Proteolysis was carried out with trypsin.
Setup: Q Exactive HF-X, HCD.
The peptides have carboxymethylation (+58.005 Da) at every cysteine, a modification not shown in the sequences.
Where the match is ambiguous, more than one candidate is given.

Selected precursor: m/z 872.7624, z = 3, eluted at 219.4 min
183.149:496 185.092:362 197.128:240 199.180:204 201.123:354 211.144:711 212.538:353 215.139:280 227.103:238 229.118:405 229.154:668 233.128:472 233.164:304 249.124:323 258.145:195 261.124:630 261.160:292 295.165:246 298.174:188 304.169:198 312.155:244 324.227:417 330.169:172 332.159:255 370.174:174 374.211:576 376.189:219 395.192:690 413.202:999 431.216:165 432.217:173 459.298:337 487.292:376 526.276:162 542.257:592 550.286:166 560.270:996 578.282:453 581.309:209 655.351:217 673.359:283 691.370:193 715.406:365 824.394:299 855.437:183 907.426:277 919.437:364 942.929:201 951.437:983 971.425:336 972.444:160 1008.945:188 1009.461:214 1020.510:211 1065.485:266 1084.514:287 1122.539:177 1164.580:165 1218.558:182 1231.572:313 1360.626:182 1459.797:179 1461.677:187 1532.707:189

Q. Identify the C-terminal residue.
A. Arginine, R.

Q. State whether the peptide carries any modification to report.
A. Yes, modified as follows: oxidation on M16.

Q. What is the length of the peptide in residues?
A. It contains 22 residues.

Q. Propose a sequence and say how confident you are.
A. YPLIIDPSGQATEFIM(ox)NEYKDR
Confidence in the match: very high

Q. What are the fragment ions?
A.
233.13 a2
261.12 b2
324.23 int. PLI
370.17 int. PSGQ
374.21 b3
413.20 int. IDPS
459.30 a4
487.29 b4
542.26 int. PSGQAT
581.31 y4
715.41 b6
824.39 y6
907.43 y7-CH4SO
919.44 y16-CH4SO²⁺
942.93 y16-NH3²⁺
951.44 y16²⁺
971.43 y7
1008.95 y17²⁺
1020.51 y8-CH4SO
1065.49 y18²⁺
1084.51 y8
1231.57 y9
1360.63 y10
1461.68 y11
1532.71 y12

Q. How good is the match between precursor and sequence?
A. Calc. m/z 872.7599, error +2.9 ppm.

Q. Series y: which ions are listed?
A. y4, y6, y7, y8, y9, y10, y11, y12, y16, y17 and y18.

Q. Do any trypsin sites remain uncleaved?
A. 1 missed, following K20.

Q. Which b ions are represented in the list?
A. b2, b3, b4 and b6.